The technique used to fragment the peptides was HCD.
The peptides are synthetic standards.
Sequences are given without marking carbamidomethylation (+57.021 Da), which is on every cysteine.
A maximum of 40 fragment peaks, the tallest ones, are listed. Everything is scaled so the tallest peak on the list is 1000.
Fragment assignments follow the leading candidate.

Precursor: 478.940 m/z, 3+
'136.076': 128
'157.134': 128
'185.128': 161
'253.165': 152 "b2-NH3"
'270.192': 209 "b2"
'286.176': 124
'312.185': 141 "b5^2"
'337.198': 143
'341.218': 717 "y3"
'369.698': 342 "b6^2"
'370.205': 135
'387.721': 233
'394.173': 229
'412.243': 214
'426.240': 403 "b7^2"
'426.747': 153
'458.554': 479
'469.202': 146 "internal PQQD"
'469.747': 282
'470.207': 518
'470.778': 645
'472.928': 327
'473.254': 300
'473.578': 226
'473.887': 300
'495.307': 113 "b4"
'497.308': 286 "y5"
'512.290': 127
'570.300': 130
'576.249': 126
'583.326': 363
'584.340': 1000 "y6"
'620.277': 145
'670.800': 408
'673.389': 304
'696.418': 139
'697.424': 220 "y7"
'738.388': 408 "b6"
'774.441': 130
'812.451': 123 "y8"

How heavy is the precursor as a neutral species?
The calculation (m/z − 1.00728) × 3 returns 1433.798 Da.

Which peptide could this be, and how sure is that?
- LRPQQDLSGVPPK - 99%

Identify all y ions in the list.
y3, y5, y6, y7 and y8.

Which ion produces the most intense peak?
The peak at m/z 584.340 is assigned to y6, which represents the last 6 residues (SGVPPK), charge 1+.